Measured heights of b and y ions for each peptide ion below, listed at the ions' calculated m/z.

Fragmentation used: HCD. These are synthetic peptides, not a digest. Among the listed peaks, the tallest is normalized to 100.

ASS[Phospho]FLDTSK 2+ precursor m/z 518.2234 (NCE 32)
(147.1128, 15) [y1]
(159.0764, 22) [b2]
(234.1448, 21) [y2]
(282.1554, 2) [y5²⁺]
(326.0748, 3) [b3]
(335.1925, 39) [y3]
(355.6896, 3) [y6²⁺]
(450.2195, 59) [y4]
(563.3035, 100) [y5]
(710.3719, 44) [y6]
(877.3703, 13) [y7]
(964.4023, 2) [y8]

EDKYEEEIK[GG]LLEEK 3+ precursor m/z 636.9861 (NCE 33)
(147.1128, 38) [y1]
(245.0768, 7) [b2]
(276.1554, 38) [y2]
(405.1980, 32) [y3]
(437.2556, 12) [y6²⁺]
(493.7977, 12) [y7²⁺]
(518.2820, 46) [y4]
(536.2351, 10) [b4]
(631.3661, 100) [y5]
(665.2777, 15) [b5]
(794.3203, 15) [b6]
(873.5040, 74) [y6]
(923.3629, 28) [b7]
(986.5881, 12) [y7]
(1036.4469, 18) [b8]

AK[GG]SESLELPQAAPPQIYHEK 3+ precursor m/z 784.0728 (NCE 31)
(147.1128, 5) [y1]
(314.1823, 11) [b2]
(413.2143, 12) [y3]
(457.7402, 7) [y7²⁺]
(506.2665, 37) [y8²⁺]
(576.2776, 15) [y4]
(599.3091, 11) [b10²⁺]
(617.2889, 5) [b5]
(634.8277, 7) [b11²⁺]
(689.3617, 6) [y5]
(689.8593, 6) [y12²⁺]
(730.3730, 9) [b6]
(859.4156, 29) [b7]
(914.4730, 21) [y7]
(972.4996, 45) [b8]
(1011.5258, 100) [y8]
(1069.5524, 5) [b9]
(1082.5629, 17) [y9]
(1153.6000, 15) [y10]
(1378.7114, 9) [y12]

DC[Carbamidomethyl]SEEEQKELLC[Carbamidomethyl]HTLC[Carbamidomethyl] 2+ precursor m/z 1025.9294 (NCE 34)
(179.0485, 93) [y1]
(276.0649, 100) [b2]
(292.1326, 27) [y2]
(363.0969, 34) [b3]
(393.1802, 11) [y3]
(492.1395, 27) [b4]
(530.2391, 57) [y4]
(568.2141, 5) [b9²⁺]
(621.1821, 29) [b5]
(624.7561, 5) [b10²⁺]
(681.2981, 3) [b11²⁺]
(690.2698, 38) [y5]
(715.8420, 1) [y11²⁺]
(750.2247, 20) [b6]
(780.3633, 3) [y12²⁺]
(803.3539, 18) [y6]
(829.8429, 12) [b13²⁺]
(844.8846, 4) [y13²⁺]
(878.2833, 10) [b7]
(880.3667, 20) [b14²⁺]
(888.4006, 5) [y14²⁺]
(916.4379, 13) [y7]
(936.9088, 6) [b15²⁺]
(968.4159, 4) [y15²⁺]
(1006.3782, 2) [b8]
(1045.4805, 13) [y8]
(1135.4208, 19) [b9]
(1173.5754, 12) [y9]
(1248.5049, 11) [b10]
(1301.6340, 3) [y10]
(1361.5890, 5) [b11]
(1430.6766, 2) [y11]

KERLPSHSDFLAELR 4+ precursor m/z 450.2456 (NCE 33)
(175.1190, 18) [y1]
(244.6450, 3) [y4²⁺]
(288.2030, 48) [y2]
(350.8491, 15) [b9³⁺]
(399.8719, 1) [b10³⁺]
(414.2459, 1) [b3]
(417.2456, 36) [y3]
(424.7405, 14) [b7²⁺]
(468.2565, 8) [b8²⁺]
(488.2827, 100) [y4]
(525.7700, 94) [b9²⁺]
(527.3300, 1) [b4]
(599.3042, 55) [b10²⁺]
(601.3668, 15) [y5]
(655.8462, 7) [b11²⁺]
(711.4148, 2) [b6]
(748.4352, 4) [y6]

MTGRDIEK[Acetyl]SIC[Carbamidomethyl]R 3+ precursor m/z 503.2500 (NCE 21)
(175.1190, 2) [y1]
(233.0954, 9) [b2]
(268.1365, 2) [y4²⁺]
(335.1496, 7) [y2]
(337.6682, 2) [b6²⁺]
(353.1892, 9) [y5²⁺]
(402.1895, 6) [b7²⁺]
(417.7105, 3) [y6²⁺]
(448.2337, 9) [y3]
(487.2422, 22) [b8²⁺]
(530.7582, 6) [b9²⁺]
(535.2657, 30) [y4]
(561.2449, 1) [b5]
(638.3273, 66) [y10²⁺]
(674.3290, 5) [b6]
(688.8512, 100) [y11²⁺]
(705.3712, 13) [y5]
(803.3716, 7) [b7]
(834.4138, 3) [y6]
(973.4772, 1) [b8]

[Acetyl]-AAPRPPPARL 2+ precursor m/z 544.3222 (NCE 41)
(132.1019, 4) [y1]
(185.0921, 12) [b2]
(268.1530, 17) [b5²⁺]
(277.1765, 14) [y5²⁺]
(288.2030, 4) [y2]
(316.6794, 7) [b6²⁺]
(325.7029, 31) [y6²⁺]
(359.2401, 2) [y3]
(438.2459, 75) [b4]
(452.2798, 6) [y8²⁺]
(456.2929, 15) [y4]
(478.7749, 12) [b9²⁺]
(535.2987, 11) [b5]
(553.3456, 23) [y5]
(650.3984, 100) [y6]
(800.4413, 24) [b8]